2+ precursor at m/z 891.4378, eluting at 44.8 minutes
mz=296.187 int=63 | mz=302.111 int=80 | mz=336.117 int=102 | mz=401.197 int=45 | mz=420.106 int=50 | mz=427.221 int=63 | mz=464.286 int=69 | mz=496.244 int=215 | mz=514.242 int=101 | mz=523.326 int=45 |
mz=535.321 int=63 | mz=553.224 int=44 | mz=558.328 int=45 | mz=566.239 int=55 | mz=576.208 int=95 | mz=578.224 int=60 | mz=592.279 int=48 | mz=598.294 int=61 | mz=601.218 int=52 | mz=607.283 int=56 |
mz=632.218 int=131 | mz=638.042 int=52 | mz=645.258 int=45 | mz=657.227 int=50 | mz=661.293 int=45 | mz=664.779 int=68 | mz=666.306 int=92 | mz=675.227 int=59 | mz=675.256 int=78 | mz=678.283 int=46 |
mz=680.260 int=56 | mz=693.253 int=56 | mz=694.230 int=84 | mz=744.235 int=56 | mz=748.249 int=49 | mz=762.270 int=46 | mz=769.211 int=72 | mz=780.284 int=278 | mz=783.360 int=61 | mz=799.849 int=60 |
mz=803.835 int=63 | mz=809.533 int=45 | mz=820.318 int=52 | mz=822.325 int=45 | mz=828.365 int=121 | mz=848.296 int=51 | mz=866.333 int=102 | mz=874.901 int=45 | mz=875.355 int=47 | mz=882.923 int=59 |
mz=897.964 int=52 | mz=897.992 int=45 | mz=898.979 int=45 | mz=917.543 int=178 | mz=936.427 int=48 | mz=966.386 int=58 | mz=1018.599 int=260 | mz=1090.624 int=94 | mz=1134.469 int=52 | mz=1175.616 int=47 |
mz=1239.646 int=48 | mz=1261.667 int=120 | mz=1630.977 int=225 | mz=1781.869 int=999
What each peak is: {"y4+": 464.29, "y5+": 535.32, "y9+": 917.54, "y10+": 1018.60, "y13+": 1261.67, "b6+": 578.22, "b7+": 693.25, "b10+": 966.39, "b12+": 1134.47, "b7-H2O+": 675.23, "b9-NH3+": 848.30, "prec-NH3++": 882.92, "prec+": 1781.87}
Match: NGAYDGDATTPALAAVFK
Confidence: near certain
Alternatives: n/a
PTMs: none; Formula: C79H120N20O27; Calculated mass: 1780.8632 Da; Precursor mass error: -1.2 ppm; Explained intensity: 36%; Bonds covered: 9 of 17; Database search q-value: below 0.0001; Source protein: TonB-dependent receptor (CCNA_03023, A0A0H3CAJ6); Precursor neutral mass: 1780.861 Da; Residues whose order the peaks leave open: N1-D5, P11-A12, A15-K18

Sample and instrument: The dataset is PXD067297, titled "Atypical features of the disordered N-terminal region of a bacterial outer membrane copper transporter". The sample was sourced from Caulobacter vibrioides NA1000. Sample conditions: strain: NA1000; medium: PYE. The protease used was trypsin. Instrument | timsTOF Pro.